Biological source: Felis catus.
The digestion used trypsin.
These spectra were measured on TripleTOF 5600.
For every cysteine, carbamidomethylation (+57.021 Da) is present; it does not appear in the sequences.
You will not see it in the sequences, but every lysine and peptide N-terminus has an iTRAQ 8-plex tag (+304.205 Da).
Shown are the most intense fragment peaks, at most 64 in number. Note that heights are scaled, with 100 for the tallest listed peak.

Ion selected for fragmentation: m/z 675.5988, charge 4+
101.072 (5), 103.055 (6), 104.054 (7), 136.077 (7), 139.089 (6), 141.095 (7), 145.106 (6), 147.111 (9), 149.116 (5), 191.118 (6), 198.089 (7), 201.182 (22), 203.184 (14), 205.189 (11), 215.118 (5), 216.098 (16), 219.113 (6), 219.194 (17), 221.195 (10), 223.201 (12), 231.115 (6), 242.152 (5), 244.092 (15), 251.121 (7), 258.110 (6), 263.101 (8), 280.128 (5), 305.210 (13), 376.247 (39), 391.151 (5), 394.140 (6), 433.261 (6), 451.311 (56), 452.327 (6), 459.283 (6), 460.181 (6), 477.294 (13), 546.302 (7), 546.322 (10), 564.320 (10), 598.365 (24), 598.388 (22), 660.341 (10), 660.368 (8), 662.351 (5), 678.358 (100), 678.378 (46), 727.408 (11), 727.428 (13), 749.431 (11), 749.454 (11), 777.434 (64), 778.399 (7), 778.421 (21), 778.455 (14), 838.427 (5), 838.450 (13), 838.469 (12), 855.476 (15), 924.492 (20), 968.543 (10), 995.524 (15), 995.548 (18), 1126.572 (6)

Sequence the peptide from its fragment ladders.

The precursor at m/z 675.5988, charge 4+, has a neutral mass of 2698.366 Da.

y ladder from the C-terminus, baseline water + proton = 19.018:
y1 451.311: +432.293 = K(+304.21)
y2 598.388: +147.077 = F
y3 727.428: +129.040 = E
y4 855.476: +128.048 = Q
Intact peptide (MH+) less the final y ion: 1843.90 = residues not identified by this step

b ladder, starting at 1.007 for a proton, read from the N-terminus:
b1 376.247: +375.240 = A with the terminal +304.21
b2 477.294: +101.047 = T
b3 564.320: +87.026 = S
b4 678.378: +114.058 = N
b5 777.434: +99.056 = V
b6 924.492: +147.058 = F
b7 995.548: +71.056 = A
b8 1126.572: +131.024 = M

From b 1126.572, y 855.476 and the neutral mass: 718.33 = residues not identified by this step

So far the sequence reads ATSNVFAM[gap 718.33]QEFK, with masses in place of the unread parts.

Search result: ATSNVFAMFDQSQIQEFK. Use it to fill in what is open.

The gap of 718.33 is FDQSQI, calculated 718.329.
Its calculated mass is 2698.389 Da, and the precursor gives 2698.366.

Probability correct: 0.99
Interpreted peaks: 101.072 = immonium Q; 104.054 = immonium M; 191.118 = internal FA-CO; 216.098 = internal QS; 219.113 = internal FA; 244.092 = internal DQ; 263.101 = internal FD; 305.210 = intact tag; 376.247 = b1; 394.140 = internal MFD; 451.311 = y1; 459.283 = b2-H2O; 477.294 = b2; 546.322 = b3-H2O; 564.320 = b3; 598.388 = y2; 660.368 = b4-H2O; 678.378 = b4; 727.428 = y3; 777.434 = b5; 778.399 = y10-H2O++; 838.469 = y4-NH3; 855.476 = y4; 924.492 = b6; 995.548 = b7; 1126.572 = b8